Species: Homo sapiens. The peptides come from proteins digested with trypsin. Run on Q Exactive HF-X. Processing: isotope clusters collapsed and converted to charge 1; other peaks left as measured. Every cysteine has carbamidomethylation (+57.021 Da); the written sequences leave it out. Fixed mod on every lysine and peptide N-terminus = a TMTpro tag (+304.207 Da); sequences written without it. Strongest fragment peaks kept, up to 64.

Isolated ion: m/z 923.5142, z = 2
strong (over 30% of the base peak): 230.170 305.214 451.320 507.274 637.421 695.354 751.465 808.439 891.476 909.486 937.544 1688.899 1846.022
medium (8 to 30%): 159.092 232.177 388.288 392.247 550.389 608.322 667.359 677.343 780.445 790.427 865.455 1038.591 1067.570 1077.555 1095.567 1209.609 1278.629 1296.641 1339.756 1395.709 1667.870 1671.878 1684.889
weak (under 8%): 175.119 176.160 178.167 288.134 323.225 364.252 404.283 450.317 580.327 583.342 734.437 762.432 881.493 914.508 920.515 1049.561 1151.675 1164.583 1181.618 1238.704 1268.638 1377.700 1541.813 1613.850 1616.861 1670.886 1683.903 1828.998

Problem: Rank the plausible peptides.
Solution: {"SDTSLTWNSVK": "firm, 99%"}

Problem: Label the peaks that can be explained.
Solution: 159.09 = Imm-W; 288.13 = internal TW; 305.21 = whole tag; 364.25 = a1; 392.25 = b1; 451.32 = y1; 507.27 = b2; 550.39 = y2; 580.33 = a3; 608.32 = b3; 637.42 = y3; 667.36 = a4; 677.34 = b4-H2O; 695.35 = b4; 734.44 = y4-NH3; 751.47 = y4; 780.45 = a5; 790.43 = b5-H2O; 808.44 = b5; 881.49 = a6; 891.48 = b6-H2O; 909.49 = b6; 914.51 = p-H2O²⁺; 920.52 = y5-NH3; 937.54 = y5; 1038.59 = y6; 1067.57 = a7; 1077.56 = b7-H2O; 1095.57 = b7; 1151.68 = y7; 1181.62 = a8; 1209.61 = b8; 1238.70 = y8; 1268.64 = a9; 1278.63 = b9-H2O; 1296.64 = b9; 1339.76 = y9; 1377.70 = b10-H2O; 1395.71 = b10; 1846.02 = p

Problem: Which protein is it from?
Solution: Lactotransferrin (LTF, P02788), residues 463 to 473.

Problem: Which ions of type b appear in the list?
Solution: b1, b2, b3, b4, b5, b6, b7, b8, b9 and b10.

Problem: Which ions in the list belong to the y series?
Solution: y1, y2, y3, y4, y5, y6, y7, y8 and y9.

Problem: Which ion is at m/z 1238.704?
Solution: Assignment for m/z 1238.704: y8, i.e. the last 8 residues (SLTWNSVK), charge 1+.